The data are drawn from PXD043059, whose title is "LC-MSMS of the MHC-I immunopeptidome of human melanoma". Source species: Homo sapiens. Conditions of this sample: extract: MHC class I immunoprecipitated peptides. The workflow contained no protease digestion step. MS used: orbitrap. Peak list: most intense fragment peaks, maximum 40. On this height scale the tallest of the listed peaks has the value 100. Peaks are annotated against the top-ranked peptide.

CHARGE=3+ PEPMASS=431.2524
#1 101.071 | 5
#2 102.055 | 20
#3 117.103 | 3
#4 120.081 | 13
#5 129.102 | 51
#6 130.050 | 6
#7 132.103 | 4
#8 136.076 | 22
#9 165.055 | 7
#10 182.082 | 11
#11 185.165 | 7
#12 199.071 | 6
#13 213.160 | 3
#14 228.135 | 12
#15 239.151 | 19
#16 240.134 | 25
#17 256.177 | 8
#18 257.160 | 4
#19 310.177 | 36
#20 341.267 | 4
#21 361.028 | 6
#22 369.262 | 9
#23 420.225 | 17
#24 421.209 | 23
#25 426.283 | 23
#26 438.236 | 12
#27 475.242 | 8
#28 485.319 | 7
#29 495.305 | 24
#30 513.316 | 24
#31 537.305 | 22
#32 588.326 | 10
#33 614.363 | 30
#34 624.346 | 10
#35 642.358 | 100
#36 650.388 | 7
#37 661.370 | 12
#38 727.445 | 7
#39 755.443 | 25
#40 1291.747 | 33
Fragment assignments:
ion	m/z
b(6)	642.358
y(2)	310.177
parent	1291.747
a(6)	614.363
b(7)	755.443
b(5)	513.316
b(5)-H2O	495.305
b(4)	426.283
y(3)-NH3	421.209
Y immonium	136.076
y(4)	537.305
E immonium	102.055
b(2)-NH3	239.151
y(3)-H2O	420.225
int VQ	228.135
y(3)	438.236
y(1)	182.082
b(6)-H2O	624.346
b(3)	369.262
b(2)	256.177
int VI-CO	185.165
y(5)	650.388
a(5)	485.319
a(7)	727.445
Q immonium	101.071
a(3)	341.267
b(5)++	257.160
int VI	213.160
Putative peptide: RVIGSELVQKY
Chance of being right: 99%
Mods: none | Theoretical neutral mass: 1290.7296 Da | Precursor error: +4.5 ppm | Matched intensity: 78% | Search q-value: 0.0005 | Protein match: 26S proteasome regulatory subunit 7 (PSMC2, P35998) | Position in protein: 239-249